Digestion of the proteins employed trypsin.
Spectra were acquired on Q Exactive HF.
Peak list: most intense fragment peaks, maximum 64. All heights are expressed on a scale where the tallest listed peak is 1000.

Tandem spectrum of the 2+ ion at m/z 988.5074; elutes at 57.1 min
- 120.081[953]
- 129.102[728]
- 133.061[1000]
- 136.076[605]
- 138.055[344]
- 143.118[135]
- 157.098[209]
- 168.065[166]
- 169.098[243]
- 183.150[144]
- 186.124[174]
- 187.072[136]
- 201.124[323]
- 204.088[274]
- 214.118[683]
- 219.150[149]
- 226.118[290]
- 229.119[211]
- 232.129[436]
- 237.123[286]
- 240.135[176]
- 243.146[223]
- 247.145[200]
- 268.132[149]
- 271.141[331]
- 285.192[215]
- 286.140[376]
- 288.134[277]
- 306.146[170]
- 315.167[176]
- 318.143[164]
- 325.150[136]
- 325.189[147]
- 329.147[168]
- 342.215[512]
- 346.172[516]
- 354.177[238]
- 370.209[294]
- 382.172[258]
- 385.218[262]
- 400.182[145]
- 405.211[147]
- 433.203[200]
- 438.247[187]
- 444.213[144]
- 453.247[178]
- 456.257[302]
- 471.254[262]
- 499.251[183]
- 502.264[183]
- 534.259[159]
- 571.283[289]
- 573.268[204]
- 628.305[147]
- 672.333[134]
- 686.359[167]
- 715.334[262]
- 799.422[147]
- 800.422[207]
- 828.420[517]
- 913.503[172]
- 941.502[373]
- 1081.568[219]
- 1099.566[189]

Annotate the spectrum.
120.081 = immonium F, 133.061 = y1, 214.118 = y2-18, 232.129 = y2, 268.132 = int(VEG-18), 271.141 = y3-18, 286.140 = int(VEG), 288.134 = int(GTF-18), 306.146 = int(GTF), 315.167 = int(KAD), 329.147 = y4-17, 346.172 = y4, 385.218 = b4, 405.211 = int(GTFV), 438.247 = b5-18, 456.257 = b5, 471.254 = b10^2+, 502.264 = y6, 571.283 = b6, 628.305 = b7, 715.334 = b8, 800.422 = a9, 828.420 = b9, 941.502 = b10, 1081.568 = b12-18, 1099.566 = b12

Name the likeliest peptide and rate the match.
AANKADGSLIGTFVEGVGGVN, confident, 99%

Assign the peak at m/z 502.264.
The ion at m/z 502.264 is y6, corresponding to the last 6 residues (GVGGVN), charge 1+.

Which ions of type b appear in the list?
b4, b5, b6, b7, b8, b9, b10 and b12.